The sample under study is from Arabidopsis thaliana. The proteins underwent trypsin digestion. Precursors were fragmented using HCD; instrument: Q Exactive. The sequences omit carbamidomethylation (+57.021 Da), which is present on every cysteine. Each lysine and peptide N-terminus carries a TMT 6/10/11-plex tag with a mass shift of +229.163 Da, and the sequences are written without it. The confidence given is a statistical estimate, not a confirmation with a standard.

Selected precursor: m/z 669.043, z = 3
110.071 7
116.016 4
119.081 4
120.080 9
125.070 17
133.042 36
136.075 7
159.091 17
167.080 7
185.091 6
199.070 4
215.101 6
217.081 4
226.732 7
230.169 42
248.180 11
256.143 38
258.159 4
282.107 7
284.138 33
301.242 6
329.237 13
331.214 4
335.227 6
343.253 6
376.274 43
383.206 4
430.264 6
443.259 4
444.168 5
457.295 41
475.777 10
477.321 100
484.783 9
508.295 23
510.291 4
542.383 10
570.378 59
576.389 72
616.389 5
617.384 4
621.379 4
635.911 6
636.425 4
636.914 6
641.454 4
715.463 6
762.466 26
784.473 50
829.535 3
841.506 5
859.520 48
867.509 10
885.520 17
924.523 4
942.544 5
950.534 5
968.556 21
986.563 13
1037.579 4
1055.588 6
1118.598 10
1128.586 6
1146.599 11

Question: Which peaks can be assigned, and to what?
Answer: y1 +K (376.274), y2 +T (477.321), y3 +V (576.389), y4 +W (762.466), y5 +P (859.520), y5^2 (430.264), b1 +V (329.237), b2 +Q (457.295), b3 +I (570.378), b5 +VD (784.473), b6 +T (885.520), b7 +T (986.563), b8 +C (1146.599), y5-18 (841.506), b6-18 (867.509), b7-18 (968.556), b8-18 (1128.586), a1 (301.242), a3 (542.383), a8 (1118.598), int. DT-18 (199.070), int. VD (215.101), int. DT (217.081), int. PW-28 (256.143), int. PW (284.138), int. PWV (383.206), int. CPW (444.168), C(cam) immonium (133.042), W immonium (159.091), tag ion (230.169)

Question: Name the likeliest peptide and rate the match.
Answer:
  VQIVDTTCPWVTK (near certain)